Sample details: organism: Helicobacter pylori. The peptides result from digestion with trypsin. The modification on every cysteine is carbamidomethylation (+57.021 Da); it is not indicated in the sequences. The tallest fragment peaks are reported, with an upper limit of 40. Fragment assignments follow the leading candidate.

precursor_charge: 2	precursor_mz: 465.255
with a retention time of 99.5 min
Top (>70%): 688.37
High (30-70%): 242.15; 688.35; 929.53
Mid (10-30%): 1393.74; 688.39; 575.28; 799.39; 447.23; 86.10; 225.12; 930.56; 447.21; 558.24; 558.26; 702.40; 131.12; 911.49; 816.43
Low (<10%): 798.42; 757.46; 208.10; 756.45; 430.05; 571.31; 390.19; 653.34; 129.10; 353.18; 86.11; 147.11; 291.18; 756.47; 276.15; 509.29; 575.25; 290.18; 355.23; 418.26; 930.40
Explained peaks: 86.10 is imm(L/I), 129.10 is y1-H2O, 147.11 is y1, 225.12 is b2-NH3, 242.15 is b2, 276.15 is y2, 355.23 is b3, 390.19 is y3, 447.23 is y4, 558.24 is y5-NH3, 575.28 is y5, 688.37 is y6, 798.42 is y7-H2O, 799.39 is y7-NH3, 816.43 is y7
Leading candidate: LQLQGNEK
Confidence in the match: 99%
Modifications: none
Formula: C39H68N12O14
Calculated mass: 928.4978 Da
Bonds covered: 7 of 7
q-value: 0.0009
Protein: 6,7-dimethyl-8-ribityllumazine synthase (ribH, Q9ZN56)
Residues: 8-15
Measured neutral mass: 928.495 Da
Order taken from the database: none